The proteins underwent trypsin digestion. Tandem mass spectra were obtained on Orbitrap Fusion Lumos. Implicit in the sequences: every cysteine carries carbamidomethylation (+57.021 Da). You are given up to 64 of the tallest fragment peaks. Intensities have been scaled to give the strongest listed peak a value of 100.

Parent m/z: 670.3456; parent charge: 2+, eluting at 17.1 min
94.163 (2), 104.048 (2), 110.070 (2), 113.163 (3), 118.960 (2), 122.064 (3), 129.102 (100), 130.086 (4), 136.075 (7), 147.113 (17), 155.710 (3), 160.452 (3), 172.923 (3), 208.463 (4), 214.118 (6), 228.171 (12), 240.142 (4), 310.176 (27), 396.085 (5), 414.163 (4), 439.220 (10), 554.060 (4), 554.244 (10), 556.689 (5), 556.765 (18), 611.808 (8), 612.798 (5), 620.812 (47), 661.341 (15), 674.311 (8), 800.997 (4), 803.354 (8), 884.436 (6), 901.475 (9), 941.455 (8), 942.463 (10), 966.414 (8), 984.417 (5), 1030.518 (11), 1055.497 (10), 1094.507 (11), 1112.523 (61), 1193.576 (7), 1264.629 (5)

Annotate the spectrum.
147.113 → y1 +K
310.176 → y2 +Y
439.220 → y3 +E
554.244 → y4 +D
884.436 → y7 +TTK
941.455 → y8 +G
1055.497 → y9 +N
1112.523 → y10 +G
556.765 → y10²⁺
620.812 → y11²⁺ +K
228.171 → b2 +VK
901.475 → b9
1030.518 → b10 +E
1193.576 → b11 +Y
129.102 → y1-H2O
130.086 → y1-NH3
1094.507 → y10-H2O
611.808 → y11-H2O²⁺
661.341 → p-H2O²⁺
136.075 → imm(Y)

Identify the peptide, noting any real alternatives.
VKGNGTTKDEYK 0.99